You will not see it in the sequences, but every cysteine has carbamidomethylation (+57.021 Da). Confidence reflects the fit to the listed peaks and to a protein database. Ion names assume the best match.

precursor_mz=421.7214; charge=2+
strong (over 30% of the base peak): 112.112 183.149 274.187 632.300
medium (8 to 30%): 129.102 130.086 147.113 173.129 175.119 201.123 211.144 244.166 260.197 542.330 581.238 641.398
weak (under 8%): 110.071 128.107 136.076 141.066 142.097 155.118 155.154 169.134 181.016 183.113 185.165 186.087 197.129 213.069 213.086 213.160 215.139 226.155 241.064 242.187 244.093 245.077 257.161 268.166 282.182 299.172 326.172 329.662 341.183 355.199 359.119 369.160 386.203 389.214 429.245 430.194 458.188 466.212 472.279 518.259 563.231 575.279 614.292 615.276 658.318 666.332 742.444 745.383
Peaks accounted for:
m/z 175.119: y1
m/z 274.187: y2
m/z 389.214: y3
m/z 518.259: y4
m/z 575.279: y5
m/z 632.300: y6
m/z 745.383: y7
m/z 211.144: b2
m/z 268.166: b3
m/z 257.161: y2-NH3
m/z 614.292: y6-H2O
m/z 615.276: y6-NH3
m/z 183.149: a2
m/z 244.093: int. GGE
m/z 245.077: int. ED
m/z 359.119: int. GGED
ID: (+26.02)-ALGGEDVR
How sure: very likely, 85%
Mods: an acetaldehyde adduct on the N-terminus
Monoisotopic mass: 841.4294 Da
Intensity explained: 52%
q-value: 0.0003
Protein match: Alpha-2-HS-glycoprotein (AHSG, P12763)
Location: 238-245
Order not shown by the fragments: none

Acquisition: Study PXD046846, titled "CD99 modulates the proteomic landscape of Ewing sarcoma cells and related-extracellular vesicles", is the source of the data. Sample: Homo sapiens. Enzyme: trypsin. MS used: Q Exactive.